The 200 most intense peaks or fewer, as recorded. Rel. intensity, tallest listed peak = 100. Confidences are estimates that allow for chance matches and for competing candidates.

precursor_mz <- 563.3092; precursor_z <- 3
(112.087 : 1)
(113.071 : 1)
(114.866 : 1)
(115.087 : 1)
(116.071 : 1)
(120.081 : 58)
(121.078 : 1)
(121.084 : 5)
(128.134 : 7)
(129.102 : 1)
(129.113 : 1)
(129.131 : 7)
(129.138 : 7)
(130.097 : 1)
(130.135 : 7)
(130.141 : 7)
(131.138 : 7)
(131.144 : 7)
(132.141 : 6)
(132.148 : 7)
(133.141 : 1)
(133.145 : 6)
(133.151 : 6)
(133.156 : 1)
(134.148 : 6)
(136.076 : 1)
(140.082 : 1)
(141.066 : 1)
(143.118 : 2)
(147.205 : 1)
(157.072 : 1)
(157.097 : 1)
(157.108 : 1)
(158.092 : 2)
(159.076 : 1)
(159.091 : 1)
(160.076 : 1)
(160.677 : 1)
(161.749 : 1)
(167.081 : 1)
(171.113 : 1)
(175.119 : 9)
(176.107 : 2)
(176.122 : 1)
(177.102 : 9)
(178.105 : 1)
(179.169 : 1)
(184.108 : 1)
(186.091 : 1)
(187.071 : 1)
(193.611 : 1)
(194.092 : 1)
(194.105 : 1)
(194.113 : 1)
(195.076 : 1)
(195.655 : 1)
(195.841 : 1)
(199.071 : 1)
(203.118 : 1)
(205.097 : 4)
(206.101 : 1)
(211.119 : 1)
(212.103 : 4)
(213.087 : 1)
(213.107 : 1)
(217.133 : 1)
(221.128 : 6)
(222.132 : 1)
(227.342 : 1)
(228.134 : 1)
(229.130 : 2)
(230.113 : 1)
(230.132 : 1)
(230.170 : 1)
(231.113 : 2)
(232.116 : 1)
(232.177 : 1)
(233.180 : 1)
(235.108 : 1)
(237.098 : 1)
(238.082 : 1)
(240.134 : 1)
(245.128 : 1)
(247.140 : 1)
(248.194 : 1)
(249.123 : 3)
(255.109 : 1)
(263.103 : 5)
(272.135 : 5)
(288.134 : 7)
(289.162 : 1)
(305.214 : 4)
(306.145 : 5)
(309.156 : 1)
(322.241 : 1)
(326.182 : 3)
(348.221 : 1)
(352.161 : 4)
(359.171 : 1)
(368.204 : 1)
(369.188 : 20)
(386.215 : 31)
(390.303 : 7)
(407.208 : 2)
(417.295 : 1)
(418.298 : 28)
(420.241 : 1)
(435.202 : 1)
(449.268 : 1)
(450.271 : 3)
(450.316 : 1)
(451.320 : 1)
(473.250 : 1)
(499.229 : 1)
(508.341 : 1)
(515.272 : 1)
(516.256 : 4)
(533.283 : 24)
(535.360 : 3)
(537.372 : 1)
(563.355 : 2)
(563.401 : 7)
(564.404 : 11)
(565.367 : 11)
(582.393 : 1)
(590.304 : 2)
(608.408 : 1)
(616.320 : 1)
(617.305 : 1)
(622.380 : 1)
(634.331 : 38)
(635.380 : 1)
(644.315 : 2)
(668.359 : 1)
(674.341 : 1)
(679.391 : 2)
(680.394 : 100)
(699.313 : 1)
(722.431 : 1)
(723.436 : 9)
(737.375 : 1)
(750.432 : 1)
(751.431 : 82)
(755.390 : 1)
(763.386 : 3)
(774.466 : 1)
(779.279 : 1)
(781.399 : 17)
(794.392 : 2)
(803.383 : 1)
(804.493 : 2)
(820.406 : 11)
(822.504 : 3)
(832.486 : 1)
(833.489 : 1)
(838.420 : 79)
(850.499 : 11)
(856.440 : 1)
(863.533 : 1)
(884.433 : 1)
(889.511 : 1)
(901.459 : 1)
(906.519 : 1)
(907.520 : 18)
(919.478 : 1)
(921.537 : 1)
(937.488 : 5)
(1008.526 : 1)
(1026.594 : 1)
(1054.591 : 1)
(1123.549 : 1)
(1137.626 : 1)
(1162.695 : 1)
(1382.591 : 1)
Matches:
* [TMTpro]-IFDAVGFTFPNR	99%
Molecular formula: C74[13C]7H119N17[15N]2O20 | Theoretical neutral mass: 1686.9054 Da | Precursor error: +0.2 ppm | Backbone bonds with an ion: 11 of 11 | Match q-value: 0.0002 | From protein: Neurochondrin (Ncdn, O35095) | Protein positions: 76-87 | Organism: Rattus norvegicus | Residues whose order the peaks leave open: none
Ion assignments: y(1) 175.12 | y(2) 289.16 | y(3) 386.22 | y(3)++ 193.61 | y(4) 533.28 | y(5) 634.33 | y(6) 781.40 | y(7) 838.42 | y(8) 937.49 | y(9) 1008.53 | y(10) 1123.55 | b(1) 418.30 | b(2) 565.37 | b(3) 680.39 | b(4) 751.43 | b(5) 850.50 | b(6) 907.52 | b(7) 1054.59 | y(1)-H2O 157.11 | y(1)-NH3 158.09 | y(2)-NH3 272.14 | y(3)-H2O 368.20 | y(3)-NH3 369.19 | y(4)-H2O 515.27 | y(4)-NH3 516.26 | y(5)-H2O 616.32 | y(5)-NH3 617.31 | y(5)-NH3++ 309.16 | y(6)-H2O 763.39 | y(7)-H2O 820.41 | y(8)-H2O 919.48 | b(5)-H2O 832.49 | b(6)-H2O 889.51 | b(8)-H2O 1137.63 | a(1) 390.30 | a(2) 537.37 | a(4) 723.44 | a(5) 822.50 | a(7) 1026.59 | int. VG-CO 129.10 | int. AV-CO 143.12 | int. VG 157.10 | int. DA-CO 159.08 | int. AV 171.11 | int. GF-CO 177.10 | int. PN-CO 184.11 | int. DA 187.07 | int. GF 205.10 | int. PN 212.10 | int. FP-CO 217.13 | int. FT-CO 221.13 | int. AVG 228.13 | int. FT-H2O 231.11 | int. FD-CO 235.11 | int. FP 245.13 | int. FT 249.12 | int. FD 263.10 | int. GFT-H2O 288.13 | int. GFT 306.15 | int. FPN 359.17 | Imm-R-NH3 112.09 | Imm-F 120.08 | Imm-R 129.11 | whole tag 305.21 | reporter 128.13 | reporter 129.13 | reporter 129.14 | reporter 130.14 | reporter 130.14 | reporter 131.14 | reporter 131.14 | reporter 132.14 | reporter 132.15 | reporter 133.14 | reporter 133.15 | reporter 133.15 | reporter 133.16 | reporter 134.15 | Imm-F M+1 121.08 | y(1) M+1 176.12 | int. GF-CO M+1 178.11 | y(3)++ M+1 194.11 | int. GF M+1 206.10 | int. PN M+1 213.11 | int. FT-CO M+1 222.13 | int. FT-H2O M+1 232.12 | b(5)-H2O M+1 833.49

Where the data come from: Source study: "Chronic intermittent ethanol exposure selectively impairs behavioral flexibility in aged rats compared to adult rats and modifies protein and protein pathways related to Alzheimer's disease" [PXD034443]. Source organism: Rattus norvegicus. Conditions of this sample: material: hippocampus; time: aged (70 weeks old at start); tmt mix: ethanol gavage and water gavage rats; fraction: 21. The peptides come from proteins digested with trypsin. The experiment used Q Exactive HF as its mass spectrometer.